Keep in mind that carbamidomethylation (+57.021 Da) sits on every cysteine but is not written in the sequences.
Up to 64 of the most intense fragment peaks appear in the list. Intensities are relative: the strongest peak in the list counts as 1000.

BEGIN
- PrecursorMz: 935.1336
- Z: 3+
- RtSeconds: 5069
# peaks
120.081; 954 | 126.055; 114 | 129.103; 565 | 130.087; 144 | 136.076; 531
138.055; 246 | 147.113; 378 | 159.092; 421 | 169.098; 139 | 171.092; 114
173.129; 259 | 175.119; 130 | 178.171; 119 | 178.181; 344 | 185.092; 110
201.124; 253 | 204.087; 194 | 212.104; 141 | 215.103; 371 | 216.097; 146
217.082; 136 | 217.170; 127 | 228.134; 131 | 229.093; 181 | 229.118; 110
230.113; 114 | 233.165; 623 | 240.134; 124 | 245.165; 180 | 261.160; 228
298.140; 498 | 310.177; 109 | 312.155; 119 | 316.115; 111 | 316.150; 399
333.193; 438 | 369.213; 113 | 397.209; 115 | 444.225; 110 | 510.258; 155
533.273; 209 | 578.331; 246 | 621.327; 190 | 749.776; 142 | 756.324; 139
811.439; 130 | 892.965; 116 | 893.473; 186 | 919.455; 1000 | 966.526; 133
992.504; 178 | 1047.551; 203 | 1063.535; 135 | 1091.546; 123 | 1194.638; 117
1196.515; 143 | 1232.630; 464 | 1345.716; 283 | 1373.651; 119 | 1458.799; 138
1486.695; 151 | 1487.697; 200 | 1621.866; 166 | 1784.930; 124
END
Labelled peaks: 919.455 is b17++ | 129.103 is y1-H2O | 136.076 is Y immonium | 147.113 is y1 | 201.124 is y2-NH3 | 510.258 is y4 | 130.087 is y1-NH3 | 1196.515 is b11 | 756.324 is b6 | 966.526 is y8 | 1194.638 is y10
Potential peptides:
- KAYYDDPNGTALTQAEVTELIEYAK	favoured
Precursor neutral mass: 2802.379 Da

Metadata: Proteins were proteolysed with trypsin. Run on Orbitrap Fusion Lumos, fragmented with HCD.